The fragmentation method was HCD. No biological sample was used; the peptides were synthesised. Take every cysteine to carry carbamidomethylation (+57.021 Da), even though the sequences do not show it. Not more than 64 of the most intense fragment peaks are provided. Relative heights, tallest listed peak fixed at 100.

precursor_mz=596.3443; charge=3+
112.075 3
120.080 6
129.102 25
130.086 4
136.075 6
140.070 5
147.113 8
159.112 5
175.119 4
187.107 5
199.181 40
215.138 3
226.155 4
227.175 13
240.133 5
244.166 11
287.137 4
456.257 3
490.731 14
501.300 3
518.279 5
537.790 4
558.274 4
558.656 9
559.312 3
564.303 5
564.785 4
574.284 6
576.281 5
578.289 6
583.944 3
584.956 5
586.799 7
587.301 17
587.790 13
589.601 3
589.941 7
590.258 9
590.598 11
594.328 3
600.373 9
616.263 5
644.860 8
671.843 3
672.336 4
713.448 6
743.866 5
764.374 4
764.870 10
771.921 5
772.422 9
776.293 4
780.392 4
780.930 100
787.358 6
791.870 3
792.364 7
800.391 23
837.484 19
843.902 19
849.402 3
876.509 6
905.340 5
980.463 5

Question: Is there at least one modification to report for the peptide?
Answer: No, there is none to report.

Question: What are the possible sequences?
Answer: IIGSKHFQYLVEKPK (prob. 99%)

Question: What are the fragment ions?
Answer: 120.08 Imm-F | 129.10 y1-H2O | 130.09 y1-NH3 | 136.08 Imm-Y | 147.11 y1 | 199.18 a2 | 226.16 y2-H2O | 227.18 b2 | 244.17 y2 | 456.26 b8²⁺ | 501.30 y4 | 537.79 b9²⁺ | 594.33 b10²⁺ | 600.37 y5 | 644.86 y10²⁺ | 713.45 y6 | 771.92 y13-H2O²⁺ | 772.42 b13²⁺ | 780.93 y13²⁺ | 837.48 y14²⁺ | 876.51 y7

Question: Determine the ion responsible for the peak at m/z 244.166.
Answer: m/z 244.166 is assigned as y2, that is, the last 2 residues (PK), charge 1+.

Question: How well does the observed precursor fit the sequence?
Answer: The error is -1.7 ppm, given a calculated m/z of 596.3453.